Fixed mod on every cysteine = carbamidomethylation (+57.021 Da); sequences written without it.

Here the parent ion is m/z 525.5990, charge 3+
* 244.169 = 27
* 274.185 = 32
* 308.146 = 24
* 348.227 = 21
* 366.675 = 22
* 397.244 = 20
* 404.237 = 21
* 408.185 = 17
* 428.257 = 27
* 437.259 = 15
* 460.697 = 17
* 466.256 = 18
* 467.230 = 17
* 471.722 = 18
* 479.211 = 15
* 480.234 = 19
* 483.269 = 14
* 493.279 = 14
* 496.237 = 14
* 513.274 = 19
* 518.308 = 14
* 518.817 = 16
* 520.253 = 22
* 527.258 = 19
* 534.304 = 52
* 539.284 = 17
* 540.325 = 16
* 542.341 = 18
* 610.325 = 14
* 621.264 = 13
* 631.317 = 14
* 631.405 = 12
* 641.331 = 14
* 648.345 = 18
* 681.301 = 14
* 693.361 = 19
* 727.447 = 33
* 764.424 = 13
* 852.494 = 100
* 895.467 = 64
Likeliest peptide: GPAAELATTDNPYVR [0.90]
Molecular formula: C68H107N19O24; Calculated monoisotopic mass: 1573.7736 Da; Precursor mass error: +1.0 ppm; Intensity explained: 22%; Bonds covered: 6 of 14; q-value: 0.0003; Protein's organism: Caulobacter vibrioides; Measured neutral mass: 1573.775 Da; Order taken from the database: G1-L6, T8-D10, V14-R15
Assigned peaks:
* 274.185 = y2
* 408.185 = b5-H2O
* 437.259 = y3
* 534.304 = y4
* 539.284 = b6
* 610.325 = b7
* 631.317 = y5-NH3
* 648.345 = y5
* 693.361 = b8-H2O

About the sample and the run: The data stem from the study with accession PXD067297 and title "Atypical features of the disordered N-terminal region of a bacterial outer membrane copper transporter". This sample is of Caulobacter vibrioides NA1000 origin. Sample details: strain: NA1000; medium: PYE. Protease used: trypsin. Source instrument: timsTOF Pro.